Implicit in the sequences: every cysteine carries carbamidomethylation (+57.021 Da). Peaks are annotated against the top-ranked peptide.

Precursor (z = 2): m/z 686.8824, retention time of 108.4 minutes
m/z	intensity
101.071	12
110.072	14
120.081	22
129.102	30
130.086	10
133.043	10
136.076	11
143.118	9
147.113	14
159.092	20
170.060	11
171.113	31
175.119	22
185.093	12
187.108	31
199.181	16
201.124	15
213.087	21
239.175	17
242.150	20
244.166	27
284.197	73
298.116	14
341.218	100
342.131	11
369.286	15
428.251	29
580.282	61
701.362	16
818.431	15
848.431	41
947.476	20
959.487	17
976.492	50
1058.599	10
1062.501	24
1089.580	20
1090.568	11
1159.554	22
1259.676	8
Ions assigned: 101.07 imm. Q | 120.08 imm. F | 129.10 y1-H2O+ | 130.09 y1-NH3+ | 133.04 imm. C(cam) | 143.12 a2+ | 147.11 y1+ | 171.11 b2+ | 185.09 SP internal | 201.12 IS internal | 242.15 LQ internal | 244.17 y2+ | 284.20 b3+ | 341.22 y3+ | 428.25 y4+ | 701.36 y6+ | 848.43 y7+ | 976.49 y8+ | 1089.58 y9+ | 1259.68 y11+
Interpretation: IGLLQFCISPPK
Chance of being right: 90%
Modifications: only the fixed ones
Chemical formula: C64H105N15O16S
Monoisotopic mass: 1371.7584 Da
Matched intensity: 59%
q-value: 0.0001
Protein's organism: Nematostella vectensis
Residues whose order the peaks leave open: C7-I8

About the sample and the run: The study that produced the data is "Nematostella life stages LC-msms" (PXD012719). Derived from Nematostella vectensis. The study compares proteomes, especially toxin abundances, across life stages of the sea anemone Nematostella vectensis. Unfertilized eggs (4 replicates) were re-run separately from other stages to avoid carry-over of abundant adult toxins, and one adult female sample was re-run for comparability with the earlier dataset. Digestion: trypsin. Fragmentation by HCD; spectra measured on Q Exactive.